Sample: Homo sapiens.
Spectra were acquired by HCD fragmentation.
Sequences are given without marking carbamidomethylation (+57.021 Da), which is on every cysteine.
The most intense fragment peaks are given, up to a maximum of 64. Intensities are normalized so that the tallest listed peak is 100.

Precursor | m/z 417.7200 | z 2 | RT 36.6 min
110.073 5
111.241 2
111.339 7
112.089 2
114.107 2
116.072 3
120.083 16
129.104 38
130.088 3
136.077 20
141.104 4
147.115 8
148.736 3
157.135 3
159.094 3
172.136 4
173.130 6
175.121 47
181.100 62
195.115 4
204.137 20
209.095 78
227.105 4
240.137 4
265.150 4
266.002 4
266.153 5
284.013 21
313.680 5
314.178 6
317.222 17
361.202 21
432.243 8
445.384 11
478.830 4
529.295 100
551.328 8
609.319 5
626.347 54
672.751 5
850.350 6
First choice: [Gln->pyro-Glu]-QPPPAWR, 99%
Error: +8.4 ppm
Intensity explained: 63%
Protein match: SH2 domain-containing protein 2A (SH2D2A, Q9NP31)
Protein positions: 357-363
Organism: Homo sapiens
Measured neutral mass: 833.425 Da
Order not fixed by the main ion series: Q1-P2
Identified fragments:
110.073 5 unknown
111.241 2 unknown
111.339 7 unknown
112.089 2 imm(R-NH3)
114.107 2 unknown
116.072 3 unknown
120.083 16 unknown
129.104 38 unknown
130.088 3 unknown
136.077 20 unknown
141.104 4 unknown
147.115 8 unknown
148.736 3 unknown
157.135 3 unknown
159.094 3 imm(W)
172.136 4 unknown
173.130 6 unknown
175.121 47 y1
181.100 62 a2
195.115 4 PP internal
204.137 20 unknown
209.095 78 b2
227.105 4 unknown
240.137 4 unknown
265.150 4 y4 2+
266.002 4 unknown
266.153 5 PPA internal
284.013 21 unknown
313.680 5 y5 2+
314.178 6 unknown
317.222 17 unknown
361.202 21 y2
432.243 8 y3
445.384 11 unknown
478.830 4 unknown
529.295 100 y4
551.328 8 unknown
609.319 5 y5-NH3
626.347 54 y5
672.751 5 unknown
850.350 6 unknown